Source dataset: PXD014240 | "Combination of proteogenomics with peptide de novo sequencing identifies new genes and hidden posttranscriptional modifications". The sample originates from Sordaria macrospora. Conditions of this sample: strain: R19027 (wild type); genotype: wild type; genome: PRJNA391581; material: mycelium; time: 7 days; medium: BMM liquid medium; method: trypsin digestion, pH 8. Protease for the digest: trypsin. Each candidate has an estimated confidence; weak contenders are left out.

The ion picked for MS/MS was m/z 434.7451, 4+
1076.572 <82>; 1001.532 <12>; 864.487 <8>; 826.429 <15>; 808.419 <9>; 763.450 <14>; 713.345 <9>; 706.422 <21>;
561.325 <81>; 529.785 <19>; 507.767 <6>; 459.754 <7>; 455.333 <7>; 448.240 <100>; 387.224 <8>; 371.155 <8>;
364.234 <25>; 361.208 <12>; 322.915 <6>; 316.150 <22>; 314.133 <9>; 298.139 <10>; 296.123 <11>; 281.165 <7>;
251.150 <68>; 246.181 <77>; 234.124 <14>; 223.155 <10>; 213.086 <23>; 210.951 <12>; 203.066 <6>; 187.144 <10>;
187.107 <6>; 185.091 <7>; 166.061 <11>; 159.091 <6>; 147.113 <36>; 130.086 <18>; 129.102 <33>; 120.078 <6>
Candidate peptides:
  LHIKVDPDTGVISDVK	0.99
Mods: none | Molecular formula: C77H130N20O25 | Calculated monoisotopic mass: 1734.9516 Da | Error: -0.2 ppm | Share of listed intensity explained: 83% | Bonds covered: 10 of 15 | Species: Sordaria macrospora | Neutral mass: 1734.951 Da | Order taken from the database: L1-H2, K4-D6, P7-D8, T9-G10
Fragment ions: 129.102 is y(1)-H2O | 130.086 is y(1)-NH3 | 147.113 is y(1) | 185.091 is internal DP-CO | 203.066 is internal SD | 213.086 is internal DP | 223.155 is a(2) | 246.181 is y(2) | 251.150 is b(2) | 281.165 is y(5)++ | 296.123 is internal PDT-H2O | 298.139 is internal ISD-H2O | 314.133 is internal PDT | 316.150 is internal ISD | 361.208 is y(3) | 364.234 is b(3) | 371.155 is internal PDTG | 448.240 is y(4) | 459.754 is b(8)++ | 529.785 is b(10)-H2O++ | 561.325 is y(5) | 706.422 is b(6) | 1001.532 is b(9)-H2O | 1076.572 is b(10)